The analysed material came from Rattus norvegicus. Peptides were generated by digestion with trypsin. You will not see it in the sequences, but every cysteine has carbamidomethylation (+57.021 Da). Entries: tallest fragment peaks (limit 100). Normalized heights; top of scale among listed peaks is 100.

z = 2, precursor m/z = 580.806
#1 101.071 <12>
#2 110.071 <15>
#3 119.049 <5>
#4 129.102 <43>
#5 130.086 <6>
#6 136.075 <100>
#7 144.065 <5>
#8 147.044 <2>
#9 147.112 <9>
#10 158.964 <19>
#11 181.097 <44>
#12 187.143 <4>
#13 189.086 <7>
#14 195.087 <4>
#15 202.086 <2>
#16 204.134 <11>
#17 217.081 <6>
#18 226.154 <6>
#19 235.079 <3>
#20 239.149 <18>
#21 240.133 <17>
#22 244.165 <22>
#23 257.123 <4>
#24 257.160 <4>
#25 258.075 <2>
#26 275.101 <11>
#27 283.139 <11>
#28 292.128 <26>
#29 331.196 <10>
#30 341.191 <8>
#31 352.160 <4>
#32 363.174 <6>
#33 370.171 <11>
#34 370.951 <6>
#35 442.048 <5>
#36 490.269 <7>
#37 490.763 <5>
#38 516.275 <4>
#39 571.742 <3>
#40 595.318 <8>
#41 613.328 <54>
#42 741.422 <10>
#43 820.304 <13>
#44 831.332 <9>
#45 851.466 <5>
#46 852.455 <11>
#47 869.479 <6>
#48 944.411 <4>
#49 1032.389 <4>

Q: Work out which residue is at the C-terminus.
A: K, lysine.

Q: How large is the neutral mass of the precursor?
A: Subtract 1.00728 from the m/z and multiply the result by 2: 1159.597 Da.

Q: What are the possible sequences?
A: YQQKPGQSPK, probability 99%

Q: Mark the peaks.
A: 136.08 = Y immonium; 613.33 = y6; 129.10 = y1-18; 292.13 = b2; 244.17 = y2; 101.07 = Q immonium; 370.17 = int PGQS; 283.14 = int PGQ; 852.46 = y8-17; 275.10 = b2-17; 331.20 = y3; 741.42 = y7; 147.11 = y1; 595.32 = y6-18; 490.27 = y9-18^2+; 130.09 = y1-17; 226.15 = y2-18; 869.48 = y8; 851.47 = y8-18; 490.76 = y9-17^2+; 516.28 = y5; 257.12 = int QQ; 257.16 = int QK